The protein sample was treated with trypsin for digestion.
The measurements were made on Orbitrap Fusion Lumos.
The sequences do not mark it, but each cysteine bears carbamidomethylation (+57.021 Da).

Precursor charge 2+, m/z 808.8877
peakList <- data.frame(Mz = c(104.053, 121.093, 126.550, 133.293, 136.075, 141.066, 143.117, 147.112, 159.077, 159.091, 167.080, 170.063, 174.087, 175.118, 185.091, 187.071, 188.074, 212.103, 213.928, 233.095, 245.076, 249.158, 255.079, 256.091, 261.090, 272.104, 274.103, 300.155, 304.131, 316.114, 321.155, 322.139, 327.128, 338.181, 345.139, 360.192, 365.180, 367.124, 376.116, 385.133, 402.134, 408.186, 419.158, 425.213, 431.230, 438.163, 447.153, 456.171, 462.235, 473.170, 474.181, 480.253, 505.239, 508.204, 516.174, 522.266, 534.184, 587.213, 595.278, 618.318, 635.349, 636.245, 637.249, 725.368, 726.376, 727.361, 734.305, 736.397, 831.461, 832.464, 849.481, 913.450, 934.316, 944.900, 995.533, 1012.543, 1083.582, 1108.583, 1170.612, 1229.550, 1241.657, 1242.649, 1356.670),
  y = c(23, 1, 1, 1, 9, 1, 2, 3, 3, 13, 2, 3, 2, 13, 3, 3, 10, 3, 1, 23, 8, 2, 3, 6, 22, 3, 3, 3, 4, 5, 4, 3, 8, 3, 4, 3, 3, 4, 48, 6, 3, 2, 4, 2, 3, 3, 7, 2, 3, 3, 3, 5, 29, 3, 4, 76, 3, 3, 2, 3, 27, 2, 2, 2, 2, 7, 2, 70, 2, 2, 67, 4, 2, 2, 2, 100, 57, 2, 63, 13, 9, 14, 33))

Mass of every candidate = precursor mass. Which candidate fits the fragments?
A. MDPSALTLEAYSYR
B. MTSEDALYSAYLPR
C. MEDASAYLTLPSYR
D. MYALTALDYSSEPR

C, sequence MEDASAYLTLPSYR. b and y ions that find a matching peak: 3 for A, 2 for B, 16 for C and 1 for D.

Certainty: 0.99
Fragment annotation:
175.12 y1 +R
338.18 y2 +Y
425.21 y3 +S
522.27 y4 +P
635.35 y5 +L
736.40 y6 +T
849.48 y7 +L
1012.54 y8 +Y
1083.58 y9 +A
1170.61 y10 +S
1241.66 y11 +A
1356.67 y12 +D
261.09 b2 +ME
376.12 b3 +D
447.15 b4 +A
534.18 b5 +S
321.16 y2-NH3
408.19 y3-NH3
505.24 y4-NH3
618.32 y5-NH3
516.17 b5-H2O
587.21 b6-H2O
233.10 a2
419.16 a4
141.07 int(AS-H2O)
159.08 int(AS)
167.08 int(PS-H2O)
185.09 int(PS)
187.07 int(DA)
245.08 int(ED)
256.09 int(DAS-H2O)
274.10 int(DAS)
316.11 int(EDA)
322.14 int(SAY)
345.14 int(DASA)
104.05 imm(M)
136.08 imm(Y)